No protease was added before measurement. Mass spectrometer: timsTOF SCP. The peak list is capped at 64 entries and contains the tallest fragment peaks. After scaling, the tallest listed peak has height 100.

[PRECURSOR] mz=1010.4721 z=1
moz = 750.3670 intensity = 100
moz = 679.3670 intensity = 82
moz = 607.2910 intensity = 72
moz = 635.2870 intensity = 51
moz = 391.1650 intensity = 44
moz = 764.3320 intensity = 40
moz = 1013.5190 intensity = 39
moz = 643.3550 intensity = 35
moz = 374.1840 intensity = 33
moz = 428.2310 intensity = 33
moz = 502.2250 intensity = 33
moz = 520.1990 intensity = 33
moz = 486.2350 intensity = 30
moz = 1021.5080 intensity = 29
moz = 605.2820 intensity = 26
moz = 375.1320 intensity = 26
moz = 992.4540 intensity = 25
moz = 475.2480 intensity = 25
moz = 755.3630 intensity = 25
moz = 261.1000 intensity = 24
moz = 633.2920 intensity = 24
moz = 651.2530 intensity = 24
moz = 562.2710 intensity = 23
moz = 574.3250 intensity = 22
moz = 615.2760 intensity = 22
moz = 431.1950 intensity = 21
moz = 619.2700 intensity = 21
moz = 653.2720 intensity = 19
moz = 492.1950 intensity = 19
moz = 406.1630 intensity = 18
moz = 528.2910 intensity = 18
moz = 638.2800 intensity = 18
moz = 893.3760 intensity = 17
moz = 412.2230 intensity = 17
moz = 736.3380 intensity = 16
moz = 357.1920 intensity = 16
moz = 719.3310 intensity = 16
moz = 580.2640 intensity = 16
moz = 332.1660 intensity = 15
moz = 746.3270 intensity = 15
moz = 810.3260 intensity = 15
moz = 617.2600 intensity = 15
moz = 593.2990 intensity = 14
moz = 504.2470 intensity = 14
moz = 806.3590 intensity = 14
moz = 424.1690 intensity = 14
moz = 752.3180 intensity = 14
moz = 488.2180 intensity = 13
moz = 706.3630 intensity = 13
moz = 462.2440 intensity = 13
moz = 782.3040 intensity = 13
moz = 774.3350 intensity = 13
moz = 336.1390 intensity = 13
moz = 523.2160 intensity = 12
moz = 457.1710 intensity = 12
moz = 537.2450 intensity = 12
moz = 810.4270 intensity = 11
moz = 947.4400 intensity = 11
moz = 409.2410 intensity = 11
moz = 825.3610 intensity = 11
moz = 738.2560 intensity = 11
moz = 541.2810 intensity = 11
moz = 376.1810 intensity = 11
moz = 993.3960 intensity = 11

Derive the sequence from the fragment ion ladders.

The precursor is at m/z 1010.4721, its charge is 1+, and its neutral mass is 1009.465 Da.

y-ion ladder, read starting at the C-terminus, from H2O plus a proton (19.018):
y? 376.1810: +357.1632 = an unassigned stretch
y? 580.2640: +204.0830 = a mass that would fit F + G
y? 750.3670: +170.1030 = a mass that would fit A + V, or G + L/I
Subtract the last y ion from the whole peptide (MH+): 260.11 = a mass that would fit L/I + M(+15.99), or P + Y

In the b series, reading runs from the N-terminus and begins at a proton (1.007):
b? 374.1840: +373.1767 = an unassigned stretch
b? 431.1950: +57.0110 = G
b? 488.2180: +57.0230 = G
b? 635.2870: +147.0690 = F
b? 764.3320: +129.0450 = E
b? 893.3760: +129.0440 = E
Step from the final b ion to the whole peptide (MH+ - H2O): 99.09 = V

b 374.1840 plus y 750.3670 differs from the neutral mass plus two protons by 113.07 = L/I

Combined: [gap 260.11]LGGFEEV. These steps give only the mass of each gap. Leu and Ile weigh the same, so both are written L.

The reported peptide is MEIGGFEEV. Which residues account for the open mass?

260.11: ME, 260.083 by calculation
The peptide's calculated mass is 1009.443 Da.

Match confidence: very strong, 99%
Interpreted peaks:
m/z 374.18: b3
m/z 376.18: y3
m/z 391.17: internal GGFE
m/z 406.16: internal FEE
m/z 431.20: b4
m/z 488.22: b5
m/z 580.26: y5
m/z 607.29: a6
m/z 619.27: y6-18
m/z 635.29: b6
m/z 736.34: a7
m/z 746.33: b7-18
m/z 750.37: y7
m/z 764.33: b7
m/z 893.38: b8
m/z 992.45: parent-18